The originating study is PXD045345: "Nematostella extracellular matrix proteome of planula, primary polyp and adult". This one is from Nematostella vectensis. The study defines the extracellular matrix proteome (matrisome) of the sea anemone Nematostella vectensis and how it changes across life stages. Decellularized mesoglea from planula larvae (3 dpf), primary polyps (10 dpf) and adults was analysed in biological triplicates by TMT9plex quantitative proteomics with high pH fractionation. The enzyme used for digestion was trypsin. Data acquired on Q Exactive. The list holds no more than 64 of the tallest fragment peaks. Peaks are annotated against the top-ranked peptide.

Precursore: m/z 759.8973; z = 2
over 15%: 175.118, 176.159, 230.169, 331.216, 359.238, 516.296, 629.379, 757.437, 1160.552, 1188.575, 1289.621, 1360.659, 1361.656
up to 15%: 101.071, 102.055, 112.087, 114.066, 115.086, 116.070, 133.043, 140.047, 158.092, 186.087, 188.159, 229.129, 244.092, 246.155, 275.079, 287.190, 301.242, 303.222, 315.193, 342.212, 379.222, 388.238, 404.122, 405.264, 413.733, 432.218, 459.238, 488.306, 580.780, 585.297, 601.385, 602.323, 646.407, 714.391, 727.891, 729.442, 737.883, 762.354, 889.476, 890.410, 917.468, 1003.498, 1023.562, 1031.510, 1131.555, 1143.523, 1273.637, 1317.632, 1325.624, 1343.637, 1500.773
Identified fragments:
175.118	y1 +R
246.155	y2 +A
359.238	y3 +I
602.323	y5 +NE
762.354	y6 +C(+57.02)
890.410	y7 +Q
1003.498	y8 +L
1131.555	y9 +Q
1188.575	y10 +G
331.216	b1 +(+229.16)-T
388.238	b2 +G
516.296	b3 +Q
629.379	b4 +L
757.437	b5 +Q
917.468	b6 +C(+57.02)
1031.510	b7 +N
1160.552	b8 +E
1273.637	b9 +I
158.092	y1-NH3
229.129	y2-NH3
342.212	y3-NH3
585.297	y5-NH3
1143.523	b8-NH3
303.222	a1
488.306	a3
601.385	a4
729.442	a5
889.476	a6
186.087	int(GQ)
244.092	int(NE)
275.079	int(C(+57.02)N)
404.122	int(C(+57.02)NE)
101.071	Q immonium
102.055	E immonium
112.087	R-NH3 immonium
133.043	C(cam) immonium
230.169	tag ion
Candidate: (+229.16)-TGQLQC(+57.02)NEIAR [0.99]
Modified residues: a TMT 6/10/11-plex tag on the N-terminus and carbamidomethylation on C6; Molecular formula: C59[13C]4H108N19[15N]O21S; Monoisotopic mass: 1517.7823 Da; Share of listed intensity explained: 59%; Bonds covered: 10 of 10; Protein: Gelsolin-like domain-containing protein (NEMVEDRAFT_v1g243391, A7S7K4); Protein's organism: Nematostella vectensis; Order taken from the database: none